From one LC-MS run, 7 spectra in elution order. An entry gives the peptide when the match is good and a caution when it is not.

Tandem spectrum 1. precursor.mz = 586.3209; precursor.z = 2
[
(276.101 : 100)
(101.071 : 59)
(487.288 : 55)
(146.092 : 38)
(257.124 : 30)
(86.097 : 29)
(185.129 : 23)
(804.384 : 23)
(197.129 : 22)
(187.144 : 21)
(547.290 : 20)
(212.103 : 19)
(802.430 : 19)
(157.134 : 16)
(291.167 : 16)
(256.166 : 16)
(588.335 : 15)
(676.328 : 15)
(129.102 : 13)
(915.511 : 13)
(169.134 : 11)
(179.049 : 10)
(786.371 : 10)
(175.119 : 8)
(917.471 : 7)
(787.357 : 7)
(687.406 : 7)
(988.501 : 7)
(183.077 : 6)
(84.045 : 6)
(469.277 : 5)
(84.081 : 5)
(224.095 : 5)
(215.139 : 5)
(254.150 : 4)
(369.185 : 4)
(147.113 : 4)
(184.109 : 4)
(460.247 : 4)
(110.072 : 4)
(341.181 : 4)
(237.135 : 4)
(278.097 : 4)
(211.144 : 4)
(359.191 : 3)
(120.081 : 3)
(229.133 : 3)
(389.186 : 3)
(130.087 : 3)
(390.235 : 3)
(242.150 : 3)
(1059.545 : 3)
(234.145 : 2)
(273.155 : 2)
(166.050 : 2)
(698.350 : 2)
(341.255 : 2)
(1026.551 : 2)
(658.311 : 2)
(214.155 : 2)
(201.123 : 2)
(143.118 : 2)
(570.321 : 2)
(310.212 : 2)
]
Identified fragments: 84.045 [immonium Q-NH3], 84.081 [immonium K-NH3], 86.097 [immonium L/I], 101.071 [a1], 129.102 [y1-H2O], 130.087 [y1-NH3], 147.113 [y1], 234.145 [y2], 254.150 [internal PVG], 257.124 [b2], 273.155 [y3-H2O], 291.167 [y3], 341.181 [internal PVGS], 390.235 [y4], 469.277 [y5-H2O], 487.288 [y5], 570.321 [y6-H2O], 588.335 [y6], 687.406 [y7], 802.430 [y8], 915.511 [y9], 1026.551 [y10-NH3]
Top candidate: [Carbamidomethyl]-AQIDVTPVGSK (likely)

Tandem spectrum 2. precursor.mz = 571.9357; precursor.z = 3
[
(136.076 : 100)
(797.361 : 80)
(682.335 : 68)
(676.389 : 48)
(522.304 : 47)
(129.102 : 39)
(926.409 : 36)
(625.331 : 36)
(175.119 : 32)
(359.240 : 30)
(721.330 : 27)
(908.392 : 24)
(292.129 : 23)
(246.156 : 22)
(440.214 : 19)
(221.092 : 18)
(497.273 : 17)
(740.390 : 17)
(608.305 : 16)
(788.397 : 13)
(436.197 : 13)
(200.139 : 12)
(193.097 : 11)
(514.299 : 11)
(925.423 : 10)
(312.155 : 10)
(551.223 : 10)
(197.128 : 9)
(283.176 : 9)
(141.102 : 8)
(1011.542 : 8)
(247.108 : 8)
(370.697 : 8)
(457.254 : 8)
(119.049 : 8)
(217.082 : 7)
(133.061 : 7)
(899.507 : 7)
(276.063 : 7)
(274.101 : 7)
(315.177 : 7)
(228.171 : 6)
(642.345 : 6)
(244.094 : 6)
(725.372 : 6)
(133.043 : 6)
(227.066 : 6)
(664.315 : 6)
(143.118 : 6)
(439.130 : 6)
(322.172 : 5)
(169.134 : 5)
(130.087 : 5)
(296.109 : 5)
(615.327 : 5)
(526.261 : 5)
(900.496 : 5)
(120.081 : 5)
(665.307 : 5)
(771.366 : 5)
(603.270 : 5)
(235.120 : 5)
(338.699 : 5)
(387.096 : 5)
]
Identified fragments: 133.043 [immonium C(cam)], 136.076 [immonium Y], 169.134 [internal PV-CO], 175.119 [y1], 197.128 [internal PV], 244.094 [internal DQ], 246.156 [y2], 276.063 [internal DC[Carbamidomethyl]], 283.176 [b2], 292.129 [internal QY], 312.155 [internal PVD], 359.240 [y3], 439.130 [internal DC[Carbamidomethyl]Y], 440.214 [internal PVDQ], 497.273 [b4], 522.304 [y4], 608.305 [b5-NH3], 625.331 [b5], 665.307 [y5-NH3], 682.335 [y5], 771.366 [b6-NH3], 788.397 [b6], 797.361 [y6], 908.392 [y7-H2O], 926.409 [y7]
Top candidate: [Carbamidomethyl]-KPVDQYEDC[Carbamidomethyl]YLAR (unlikely); else KPVD[Carbamidomethyl]QYEDC[Carbamidomethyl]YLAR (unlikely)
Too few site-determining ions to place the modification firmly.

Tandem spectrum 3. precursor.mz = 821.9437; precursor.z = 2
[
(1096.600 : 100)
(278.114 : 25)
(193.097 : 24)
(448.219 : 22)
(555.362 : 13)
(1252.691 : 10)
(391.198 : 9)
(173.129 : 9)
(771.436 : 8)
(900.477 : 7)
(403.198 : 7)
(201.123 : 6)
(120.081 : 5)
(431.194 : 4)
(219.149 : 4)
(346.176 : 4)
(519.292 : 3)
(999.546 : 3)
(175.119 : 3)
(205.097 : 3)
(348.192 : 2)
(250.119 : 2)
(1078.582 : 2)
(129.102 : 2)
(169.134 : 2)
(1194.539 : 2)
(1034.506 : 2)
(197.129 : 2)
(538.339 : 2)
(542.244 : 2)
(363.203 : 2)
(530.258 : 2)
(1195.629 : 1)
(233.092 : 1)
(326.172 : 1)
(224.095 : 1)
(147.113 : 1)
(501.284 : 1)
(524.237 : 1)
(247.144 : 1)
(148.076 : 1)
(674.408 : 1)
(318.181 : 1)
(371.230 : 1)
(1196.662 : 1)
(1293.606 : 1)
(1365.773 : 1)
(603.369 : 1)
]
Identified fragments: 169.134 [internal VP-CO], 175.119 [y1], 193.097 [a1], 197.129 [internal VP], 250.119 [a2], 278.114 [b2], 326.172 [internal PVE], 363.203 [a3], 391.198 [b3], 448.219 [b4], 538.339 [y5-NH3], 542.244 [internal PVESE], 555.362 [y5], 771.436 [y7], 900.477 [y8], 999.546 [y9], 1078.582 [y10-H2O], 1096.600 [y10], 1252.691 [y12], 1365.773 [y13]
Top candidate: [Carbamidomethyl]-YGLGVPVESEPIVAR (likely)

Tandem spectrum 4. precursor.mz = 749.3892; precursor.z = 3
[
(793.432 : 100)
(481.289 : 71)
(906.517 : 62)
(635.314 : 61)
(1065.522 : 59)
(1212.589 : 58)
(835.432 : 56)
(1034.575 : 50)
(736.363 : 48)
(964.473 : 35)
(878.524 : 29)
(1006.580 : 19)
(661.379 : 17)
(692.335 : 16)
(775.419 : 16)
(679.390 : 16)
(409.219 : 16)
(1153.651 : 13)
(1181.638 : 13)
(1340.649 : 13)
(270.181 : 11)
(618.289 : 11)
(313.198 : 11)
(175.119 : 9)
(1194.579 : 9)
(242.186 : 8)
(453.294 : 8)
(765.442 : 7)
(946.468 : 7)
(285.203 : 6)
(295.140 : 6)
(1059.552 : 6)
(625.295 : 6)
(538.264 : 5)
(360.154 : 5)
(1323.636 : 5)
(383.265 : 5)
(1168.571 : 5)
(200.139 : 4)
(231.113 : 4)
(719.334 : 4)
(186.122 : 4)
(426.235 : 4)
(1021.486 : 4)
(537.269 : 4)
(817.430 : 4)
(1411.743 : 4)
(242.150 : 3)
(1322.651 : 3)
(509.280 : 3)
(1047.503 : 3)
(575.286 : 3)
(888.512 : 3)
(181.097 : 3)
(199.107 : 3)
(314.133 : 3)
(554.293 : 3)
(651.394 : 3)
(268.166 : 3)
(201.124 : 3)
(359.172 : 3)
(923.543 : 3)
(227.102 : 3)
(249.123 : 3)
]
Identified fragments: 175.119 [y1], 181.097 [internal PT-H2O], 199.107 [internal PT], 201.124 [internal VT], 227.102 [internal PE], 231.113 [internal FT-H2O], 242.150 [internal LQ], 249.123 [internal FT], 268.166 [internal VPA], 285.203 [a2], 313.198 [b2], 314.133 [internal PES], 409.219 [y3], 426.235 [internal PTNL], 453.294 [a4], 481.289 [b4], 509.280 [b9-NH3²⁺], 538.264 [y4], 554.293 [internal PTNLQ], 618.289 [y5-NH3], 635.314 [y5], 651.394 [a6], 661.379 [b6-H2O], 679.390 [b6], 719.334 [y6-NH3], 736.363 [y6], 765.442 [a7], 775.419 [b7-H2O], 793.432 [b7], 835.432 [y7], 878.524 [a8], 888.512 [b8-H2O], 906.517 [b8], 946.468 [y8-H2O], 964.473 [y8], 1006.580 [a9], 1034.575 [b9], 1047.503 [y9-H2O], 1065.522 [y9], 1153.651 [a10], 1181.638 [b10], 1194.579 [y10-H2O], 1212.589 [y10], 1340.649 [y11], 1411.743 [b12]
Top candidate: [Carbamidomethyl]-RVPAPTNLQFTEVTPESFR (likely)

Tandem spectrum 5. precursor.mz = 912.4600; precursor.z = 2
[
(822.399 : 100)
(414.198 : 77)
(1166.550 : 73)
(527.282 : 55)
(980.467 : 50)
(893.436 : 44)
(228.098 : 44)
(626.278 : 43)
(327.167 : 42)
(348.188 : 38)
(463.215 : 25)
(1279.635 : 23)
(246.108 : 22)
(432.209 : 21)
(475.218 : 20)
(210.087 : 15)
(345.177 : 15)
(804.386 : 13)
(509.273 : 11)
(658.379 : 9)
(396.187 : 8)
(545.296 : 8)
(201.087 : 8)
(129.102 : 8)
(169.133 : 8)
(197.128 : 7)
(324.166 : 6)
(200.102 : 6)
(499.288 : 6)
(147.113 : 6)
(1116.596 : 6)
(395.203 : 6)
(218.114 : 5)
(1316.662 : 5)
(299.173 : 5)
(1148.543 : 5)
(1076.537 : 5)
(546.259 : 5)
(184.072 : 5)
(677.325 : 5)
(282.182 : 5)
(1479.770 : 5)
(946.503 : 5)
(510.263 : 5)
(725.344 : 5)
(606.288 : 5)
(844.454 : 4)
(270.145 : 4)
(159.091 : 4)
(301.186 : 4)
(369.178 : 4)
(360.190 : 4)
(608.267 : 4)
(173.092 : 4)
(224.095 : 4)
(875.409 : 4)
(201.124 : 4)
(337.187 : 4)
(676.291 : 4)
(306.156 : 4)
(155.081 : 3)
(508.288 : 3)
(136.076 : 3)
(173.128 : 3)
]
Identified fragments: 129.102 [y1-H2O], 136.076 [immonium Y], 147.113 [y1], 159.091 [immonium W], 169.133 [internal PV-CO], 173.128 [internal TV-CO], 197.128 [internal PV], 201.124 [internal TV], 218.114 [a2], 228.098 [b2-H2O], 246.108 [b2], 327.167 [b3-H2O], 345.177 [b3], 348.188 [y4], 360.190 [internal PVY], 414.198 [b4-H2O], 432.209 [b4], 463.215 [y5], 475.218 [internal PVYD], 527.282 [b5-H2O], 545.296 [b5], 608.267 [y6-H2O], 626.278 [y6], 658.379 [b6], 725.344 [y7], 804.386 [y8-H2O], 822.399 [y8], 844.454 [b7], 893.436 [y9], 980.467 [y10], 1148.543 [y11-H2O], 1166.550 [y11], 1279.635 [y12]
Top candidate: [Carbamidomethyl]-STVSLIWSAPVYDGGSK (likely)

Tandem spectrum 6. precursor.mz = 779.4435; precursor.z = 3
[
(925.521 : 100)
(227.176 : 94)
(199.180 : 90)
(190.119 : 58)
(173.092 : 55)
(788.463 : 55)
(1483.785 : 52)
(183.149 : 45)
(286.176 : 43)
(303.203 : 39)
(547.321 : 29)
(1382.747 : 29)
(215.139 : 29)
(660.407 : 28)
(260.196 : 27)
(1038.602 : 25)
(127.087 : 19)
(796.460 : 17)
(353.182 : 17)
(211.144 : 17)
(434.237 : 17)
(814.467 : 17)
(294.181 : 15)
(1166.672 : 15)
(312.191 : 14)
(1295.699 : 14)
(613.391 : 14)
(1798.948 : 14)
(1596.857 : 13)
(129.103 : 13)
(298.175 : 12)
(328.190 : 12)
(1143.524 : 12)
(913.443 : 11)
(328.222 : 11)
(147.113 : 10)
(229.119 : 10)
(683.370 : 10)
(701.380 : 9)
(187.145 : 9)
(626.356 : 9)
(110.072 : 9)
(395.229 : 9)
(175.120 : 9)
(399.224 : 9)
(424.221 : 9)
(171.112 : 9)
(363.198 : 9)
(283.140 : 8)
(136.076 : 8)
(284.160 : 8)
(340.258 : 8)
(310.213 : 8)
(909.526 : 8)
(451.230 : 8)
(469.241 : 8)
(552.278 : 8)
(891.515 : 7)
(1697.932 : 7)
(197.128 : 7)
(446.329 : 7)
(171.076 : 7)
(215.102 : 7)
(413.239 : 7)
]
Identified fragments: 110.072 [immonium H], 175.120 [y1], 183.149 [internal PI-CO], 187.145 [internal LT-CO], 197.128 [internal LT-H2O], 199.180 [a2], 211.144 [internal PI], 215.139 [internal LT], 227.176 [b2], 294.181 [internal LTP-H2O], 310.213 [b3-H2O], 312.191 [internal LTP], 328.222 [b3], 363.198 [y3], 413.239 [internal TPIT], 434.237 [y4], 547.321 [y5], 660.407 [y6], 683.370 [y12-NH3²⁺], 788.463 [y7], 925.521 [y8], 1038.602 [y9], 1166.672 [y10], 1295.699 [y11], 1382.747 [y12], 1483.785 [y13], 1596.857 [y14], 1697.932 [y15], 1798.948 [y16]
Top candidate: LLTPITTLTSQ[Deamidated]QIHQILASTR (probable)
Chemical formula: C103H178N28O33
Precursor error: -1.0 ppm
Residues the ladder does not order: P4-I5, S19-T20

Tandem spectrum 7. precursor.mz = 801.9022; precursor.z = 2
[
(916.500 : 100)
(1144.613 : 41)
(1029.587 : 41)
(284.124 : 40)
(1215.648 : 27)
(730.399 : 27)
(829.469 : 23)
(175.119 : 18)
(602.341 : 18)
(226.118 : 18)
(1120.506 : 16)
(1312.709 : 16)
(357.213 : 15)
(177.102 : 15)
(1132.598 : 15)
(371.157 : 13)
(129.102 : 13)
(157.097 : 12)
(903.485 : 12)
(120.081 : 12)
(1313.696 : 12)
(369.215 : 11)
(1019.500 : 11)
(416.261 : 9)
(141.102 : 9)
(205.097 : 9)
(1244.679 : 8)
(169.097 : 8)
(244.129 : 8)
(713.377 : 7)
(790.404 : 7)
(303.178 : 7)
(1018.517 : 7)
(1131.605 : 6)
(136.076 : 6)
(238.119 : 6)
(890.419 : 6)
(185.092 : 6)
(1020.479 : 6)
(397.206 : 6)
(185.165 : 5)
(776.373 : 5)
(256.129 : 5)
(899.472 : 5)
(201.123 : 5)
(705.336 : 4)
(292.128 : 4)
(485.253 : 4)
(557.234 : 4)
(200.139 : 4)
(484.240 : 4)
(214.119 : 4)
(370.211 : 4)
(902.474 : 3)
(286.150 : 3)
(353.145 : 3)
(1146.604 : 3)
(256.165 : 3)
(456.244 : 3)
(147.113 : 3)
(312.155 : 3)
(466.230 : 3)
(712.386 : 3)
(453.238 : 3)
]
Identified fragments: 120.081 [immonium F], 129.102 [a1], 136.076 [immonium Y], 157.097 [b1], 175.119 [y1], 256.165 [b2], 370.211 [b3], 485.253 [y3], 705.336 [y5], 713.377 [b6], 776.373 [y6], 890.419 [y7], 1120.506 [y9]
Top candidate: [Carbamyl]-IVNLTENAGYYFR (likely)

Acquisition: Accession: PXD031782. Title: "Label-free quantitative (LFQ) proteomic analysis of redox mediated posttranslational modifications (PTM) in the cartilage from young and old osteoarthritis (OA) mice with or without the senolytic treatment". Origin (species): Mus musculus. The study asks whether intra-articular senolytic treatment (UBX0101, a p53/MDM2 interaction inhibitor) changes oxidative post-translational modifications (advanced glycation and lipoxidation end products) and protein abundance in knee joint cartilage of young and aged mice with surgically induced osteoarthritis. Young (10 week) and aged (19 month) male mice received anterior cruciate ligament transection and then vehicle or UBX0101 injections, and cartilage proteins were analysed by label-free proteomics. The digestion used trypsin. The instrument used was Q Exactive HF.